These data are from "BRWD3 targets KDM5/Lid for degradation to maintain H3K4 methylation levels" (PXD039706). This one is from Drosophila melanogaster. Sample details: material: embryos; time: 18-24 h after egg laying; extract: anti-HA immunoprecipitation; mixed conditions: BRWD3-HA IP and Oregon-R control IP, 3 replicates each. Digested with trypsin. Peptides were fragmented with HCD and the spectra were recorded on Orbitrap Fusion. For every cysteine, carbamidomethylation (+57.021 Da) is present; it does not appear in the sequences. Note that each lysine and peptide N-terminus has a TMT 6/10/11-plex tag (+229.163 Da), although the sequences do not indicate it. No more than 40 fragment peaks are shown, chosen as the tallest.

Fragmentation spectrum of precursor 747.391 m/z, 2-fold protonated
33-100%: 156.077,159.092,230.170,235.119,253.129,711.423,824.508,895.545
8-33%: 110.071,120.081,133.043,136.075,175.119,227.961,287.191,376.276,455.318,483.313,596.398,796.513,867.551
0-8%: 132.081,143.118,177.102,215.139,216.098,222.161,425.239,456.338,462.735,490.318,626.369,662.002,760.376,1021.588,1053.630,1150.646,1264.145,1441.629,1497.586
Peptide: GPVLDIAWCPH
How sure: 99%
Modifications: only the fixed ones
Formula: C66[13C]4H105N16[15N]O17S
Calculated monoisotopic mass: 1492.7700 Da
Share of listed intensity explained: 77%
Bond coverage: 8 of 10
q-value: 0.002
Precursor neutral mass: 1492.767 Da
Peptide ends: one end was not made by the enzyme
Order taken from the database: P2-V3, W8-C9
Assignments: 711.423 is b5, 156.077 is y1, 895.545 is b7, 253.129 is y2, 235.119 is y2-H2O, 230.170 is intact tag, 159.092 is W immonium, 824.508 is b6, 110.071 is H immonium, 483.313 is b3, 133.043 is C(cam) immonium, 796.513 is a6, 287.191 is b1, 596.398 is b4, 455.318 is a3, 867.551 is a7, 425.239 is int. PVLD